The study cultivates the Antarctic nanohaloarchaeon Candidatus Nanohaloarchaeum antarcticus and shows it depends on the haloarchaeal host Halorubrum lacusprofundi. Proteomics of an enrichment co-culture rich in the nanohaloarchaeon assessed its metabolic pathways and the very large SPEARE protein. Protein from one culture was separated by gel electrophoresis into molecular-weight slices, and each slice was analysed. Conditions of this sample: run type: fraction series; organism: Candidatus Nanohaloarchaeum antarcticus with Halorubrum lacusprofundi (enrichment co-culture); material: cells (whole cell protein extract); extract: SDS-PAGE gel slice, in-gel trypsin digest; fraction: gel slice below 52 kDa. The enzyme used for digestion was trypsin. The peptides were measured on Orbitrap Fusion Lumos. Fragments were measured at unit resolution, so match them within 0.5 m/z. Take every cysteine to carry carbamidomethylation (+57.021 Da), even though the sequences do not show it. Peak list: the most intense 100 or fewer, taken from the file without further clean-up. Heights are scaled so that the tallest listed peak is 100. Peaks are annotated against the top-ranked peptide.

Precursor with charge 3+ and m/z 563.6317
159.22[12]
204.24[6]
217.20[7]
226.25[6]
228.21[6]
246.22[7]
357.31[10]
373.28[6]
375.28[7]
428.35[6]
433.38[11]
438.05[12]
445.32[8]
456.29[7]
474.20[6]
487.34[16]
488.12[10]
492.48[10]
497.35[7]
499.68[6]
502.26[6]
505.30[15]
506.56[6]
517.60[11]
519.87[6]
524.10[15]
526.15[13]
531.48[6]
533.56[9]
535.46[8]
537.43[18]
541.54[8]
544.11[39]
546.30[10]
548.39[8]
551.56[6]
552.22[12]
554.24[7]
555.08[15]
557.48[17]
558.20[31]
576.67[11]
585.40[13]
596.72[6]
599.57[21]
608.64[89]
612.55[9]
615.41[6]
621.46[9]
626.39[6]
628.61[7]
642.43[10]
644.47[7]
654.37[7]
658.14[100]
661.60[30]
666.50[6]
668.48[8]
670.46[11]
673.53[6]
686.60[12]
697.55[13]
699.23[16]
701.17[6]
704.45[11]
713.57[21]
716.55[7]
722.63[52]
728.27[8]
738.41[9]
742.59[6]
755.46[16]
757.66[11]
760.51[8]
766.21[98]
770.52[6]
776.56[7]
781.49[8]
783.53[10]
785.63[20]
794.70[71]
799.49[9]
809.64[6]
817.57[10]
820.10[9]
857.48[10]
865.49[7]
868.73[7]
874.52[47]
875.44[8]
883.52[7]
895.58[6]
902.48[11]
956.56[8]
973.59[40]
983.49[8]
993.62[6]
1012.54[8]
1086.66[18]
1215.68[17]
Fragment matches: no ion series assigned
Best hit: no peptide assigned
Observed mass: 1687.873 Da